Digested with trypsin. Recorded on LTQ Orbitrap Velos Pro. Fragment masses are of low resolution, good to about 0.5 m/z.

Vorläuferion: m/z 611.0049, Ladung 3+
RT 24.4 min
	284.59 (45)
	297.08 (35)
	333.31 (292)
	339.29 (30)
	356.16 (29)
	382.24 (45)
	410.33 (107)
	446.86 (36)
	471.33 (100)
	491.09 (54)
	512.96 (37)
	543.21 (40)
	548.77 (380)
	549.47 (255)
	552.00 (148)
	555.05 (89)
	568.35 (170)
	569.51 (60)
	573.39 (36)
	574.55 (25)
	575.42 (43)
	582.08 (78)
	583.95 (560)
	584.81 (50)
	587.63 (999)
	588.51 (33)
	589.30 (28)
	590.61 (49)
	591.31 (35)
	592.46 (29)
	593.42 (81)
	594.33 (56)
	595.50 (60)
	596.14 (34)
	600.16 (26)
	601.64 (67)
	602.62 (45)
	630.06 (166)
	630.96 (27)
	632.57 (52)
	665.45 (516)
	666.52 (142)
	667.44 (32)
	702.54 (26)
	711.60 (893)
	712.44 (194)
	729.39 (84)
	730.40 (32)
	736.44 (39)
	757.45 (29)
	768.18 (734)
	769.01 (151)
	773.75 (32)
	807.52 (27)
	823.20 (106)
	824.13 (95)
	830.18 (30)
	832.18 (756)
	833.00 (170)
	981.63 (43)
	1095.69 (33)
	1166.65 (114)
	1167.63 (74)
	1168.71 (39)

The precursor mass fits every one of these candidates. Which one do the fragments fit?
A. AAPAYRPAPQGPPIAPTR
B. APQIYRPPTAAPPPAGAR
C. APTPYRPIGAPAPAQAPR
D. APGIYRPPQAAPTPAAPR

B

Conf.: 99%
Annotation: 587.63 (y17^3+); 711.60 (y14^2+); 832.18 (y16^2+); 768.18 (y15^2+); 583.95 (b11^2+); 665.45 (y7); 548.77 (b10^2+); 333.31 (y7^2+); 568.35 (y6); 630.06 (y13^2+); 552.00 (y12^2+); 666.52 (y7 M+1); 1166.65 (b11); 410.33 (b4); 823.20 (y16-18^2+); 471.33 (y5); 555.05 (y16^3+); 729.39 (b6 or b14^2+); 1167.63 (b11 M+1); 569.51 (y6 M+1); 632.57 (b12^2+); 382.24 (a4); 736.44 (y8); 512.96 (b9^2+); 573.39 (b5); 1095.69 (b10); 807.52 (y9)